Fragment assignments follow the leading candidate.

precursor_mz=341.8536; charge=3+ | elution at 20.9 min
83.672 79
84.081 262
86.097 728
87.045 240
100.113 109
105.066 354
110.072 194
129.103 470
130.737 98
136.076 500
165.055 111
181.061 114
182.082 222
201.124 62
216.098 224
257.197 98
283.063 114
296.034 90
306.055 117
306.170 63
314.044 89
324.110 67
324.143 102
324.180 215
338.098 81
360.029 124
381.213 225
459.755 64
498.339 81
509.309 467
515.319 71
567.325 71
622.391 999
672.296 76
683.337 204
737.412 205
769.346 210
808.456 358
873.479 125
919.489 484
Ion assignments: 182.08 y1 | 381.21 y3 | 509.31 y4 | 622.39 y5 | 737.41 y6 | 808.46 y7 | 216.10 b2 | 919.49 y8-NH3 | 459.76 y8-H2O²⁺ | 257.20 internal KK | 84.08 immonium K-NH3 | 86.10 immonium L/I | 136.08 immonium Y
Match: SQADIKKAY - confident, 99%
Modifications: none
Formula: C45H74N12O15
Theoretical neutral mass: 1022.5397 Da
Mass error: -0.7 ppm
Intensity explained: 56%
Bond coverage: 6 of 8
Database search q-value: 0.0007
Stretches of unproven order: S1-Q2, K7-A8

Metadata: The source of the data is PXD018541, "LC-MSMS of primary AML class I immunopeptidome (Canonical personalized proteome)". The material is from Homo sapiens. Sample details: material: leukemic blasts; clinical group: acute myeloid leukemia; extract: MHC class I peptides. The experiment did not involve protease digestion of the sample. The spectra were recorded on Q Exactive HF.